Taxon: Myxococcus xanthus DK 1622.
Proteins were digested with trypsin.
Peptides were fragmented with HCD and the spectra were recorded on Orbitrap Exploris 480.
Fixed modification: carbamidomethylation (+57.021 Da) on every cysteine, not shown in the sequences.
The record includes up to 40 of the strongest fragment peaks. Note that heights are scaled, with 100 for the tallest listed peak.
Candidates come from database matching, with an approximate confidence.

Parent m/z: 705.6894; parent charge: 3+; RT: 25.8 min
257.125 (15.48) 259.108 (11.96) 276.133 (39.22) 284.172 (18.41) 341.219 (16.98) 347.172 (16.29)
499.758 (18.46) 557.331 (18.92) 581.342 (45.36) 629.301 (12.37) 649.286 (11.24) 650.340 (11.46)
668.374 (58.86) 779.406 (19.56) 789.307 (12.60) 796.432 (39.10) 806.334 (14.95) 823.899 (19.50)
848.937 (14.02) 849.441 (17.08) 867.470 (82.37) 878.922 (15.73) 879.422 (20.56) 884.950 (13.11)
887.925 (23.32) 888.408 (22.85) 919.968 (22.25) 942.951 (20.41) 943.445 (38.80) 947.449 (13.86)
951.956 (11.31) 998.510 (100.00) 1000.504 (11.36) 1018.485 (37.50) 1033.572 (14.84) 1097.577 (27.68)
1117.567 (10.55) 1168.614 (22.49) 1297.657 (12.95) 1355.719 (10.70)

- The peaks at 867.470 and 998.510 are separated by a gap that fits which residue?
  The interval measures 131.040 and matches methionine (M), residue mass 131.040.

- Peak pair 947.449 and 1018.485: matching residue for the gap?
  Observed difference: 71.036. Matching residue: alanine (A). Residue mass: 71.037.

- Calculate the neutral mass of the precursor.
  The calculation (m/z − 1.00728) × 3 returns 2114.046 Da.

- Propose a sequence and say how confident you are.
  VLQQSDFEAVMAQSPSLHK [99%]

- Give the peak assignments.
  y2 (284.17), y5 (581.34), y6 (668.37), y7 (796.43), y8 (867.47), y9 (998.51), y9++ (499.76), y10 (1097.58), y11 (1168.61), y12 (1297.66), y15++ (823.90), y16++ (887.93), y17++ (951.96), b3 (341.22), b8 (947.45), b9 (1018.49), y7-NH3 (779.41), y16-H2O++ (878.92), y17-H2O++ (942.95), y17-NH3++ (943.45), internal-QQ (257.13), y16-H2O++ 13C (879.42)

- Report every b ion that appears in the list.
  b3, b8 and b9.

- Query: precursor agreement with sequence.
  Since the calculated m/z is 705.6895, the error works out to -0.1 ppm.

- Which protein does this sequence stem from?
  Cyclic nucleotide-binding domain protein (MXAN_6248, Q1CYZ6), residues 189 to 207.